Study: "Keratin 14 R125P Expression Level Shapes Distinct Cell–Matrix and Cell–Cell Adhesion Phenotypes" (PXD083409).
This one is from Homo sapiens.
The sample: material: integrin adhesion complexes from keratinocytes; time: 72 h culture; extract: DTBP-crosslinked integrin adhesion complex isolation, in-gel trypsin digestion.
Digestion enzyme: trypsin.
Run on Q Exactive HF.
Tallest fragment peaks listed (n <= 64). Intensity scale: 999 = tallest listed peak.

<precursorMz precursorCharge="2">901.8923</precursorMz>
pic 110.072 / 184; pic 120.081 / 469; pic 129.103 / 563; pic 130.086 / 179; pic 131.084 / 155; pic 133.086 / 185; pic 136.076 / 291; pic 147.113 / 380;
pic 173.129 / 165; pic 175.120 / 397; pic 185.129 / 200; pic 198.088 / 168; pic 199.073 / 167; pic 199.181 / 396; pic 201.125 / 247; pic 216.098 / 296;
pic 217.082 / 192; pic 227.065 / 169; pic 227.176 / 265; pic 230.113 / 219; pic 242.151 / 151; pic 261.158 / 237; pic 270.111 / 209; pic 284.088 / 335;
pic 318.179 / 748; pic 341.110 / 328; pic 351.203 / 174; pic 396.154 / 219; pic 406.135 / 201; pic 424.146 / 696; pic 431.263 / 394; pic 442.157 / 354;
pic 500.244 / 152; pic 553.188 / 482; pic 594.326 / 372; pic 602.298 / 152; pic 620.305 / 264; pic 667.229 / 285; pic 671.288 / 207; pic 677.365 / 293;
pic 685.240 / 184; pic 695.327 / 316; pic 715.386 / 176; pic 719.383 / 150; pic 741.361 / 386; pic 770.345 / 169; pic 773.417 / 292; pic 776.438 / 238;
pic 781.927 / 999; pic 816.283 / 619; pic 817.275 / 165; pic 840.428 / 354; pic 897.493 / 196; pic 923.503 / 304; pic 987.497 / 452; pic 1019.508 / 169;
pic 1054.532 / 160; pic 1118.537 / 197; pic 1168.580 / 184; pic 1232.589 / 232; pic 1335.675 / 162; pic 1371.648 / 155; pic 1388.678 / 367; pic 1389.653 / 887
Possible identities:
- EN(-nh3)GGTENMFVM(ox)YLGNK	moderate
Ion assignments:
- y3, 318.179
- b5-H2O, 424.146
- b8, 816.283
- y1-H2O, 129.103
- b6-H2O, 553.188
- imm F, 120.081
- y8, 987.497
- y4, 431.263
- y6, 741.361
- y1, 147.113
- y5, 594.326
- y7, 840.428
- b5, 442.157
- b3, 284.088
- b4, 341.110
- y8-CH4SO, 923.503
- int. GGT, 216.098
- y6-CH4SO, 677.365
- imm Y, 136.076
- b7-H2O, 667.229
- y2, 261.158
- y10, 1232.589
- y9, 1118.537
- b7, 685.240
- y10-CH4SO, 1168.580
- y1-NH3, 130.086
- b2, 227.065
- int. GGT-H2O, 198.088
- a2, 199.073